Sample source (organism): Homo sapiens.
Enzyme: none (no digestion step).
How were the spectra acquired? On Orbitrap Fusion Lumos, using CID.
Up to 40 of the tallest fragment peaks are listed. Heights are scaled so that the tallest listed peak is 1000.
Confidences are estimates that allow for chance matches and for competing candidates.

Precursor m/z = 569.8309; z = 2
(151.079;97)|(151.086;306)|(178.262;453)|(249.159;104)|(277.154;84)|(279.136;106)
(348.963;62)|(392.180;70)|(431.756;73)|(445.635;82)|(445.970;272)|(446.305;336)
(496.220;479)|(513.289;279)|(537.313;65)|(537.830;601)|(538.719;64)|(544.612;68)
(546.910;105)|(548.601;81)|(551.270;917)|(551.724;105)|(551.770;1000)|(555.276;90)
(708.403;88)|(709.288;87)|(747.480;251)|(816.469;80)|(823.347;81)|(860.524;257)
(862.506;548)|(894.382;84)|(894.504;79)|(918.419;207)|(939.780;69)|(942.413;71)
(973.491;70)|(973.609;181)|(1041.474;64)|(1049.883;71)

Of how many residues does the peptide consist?
Its length is 9 residues.

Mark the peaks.
a2 (249.159), b2 (277.154), y2 (279.136), b3 (392.180), y7^2 (431.756), y8^2 (513.289), prec-64^2 (537.830), y6 (747.480), b7 (860.524), y7 (862.506), b8 (973.609)

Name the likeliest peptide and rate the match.
IYDKKLVLM[Oxidation]
P(correct): 99%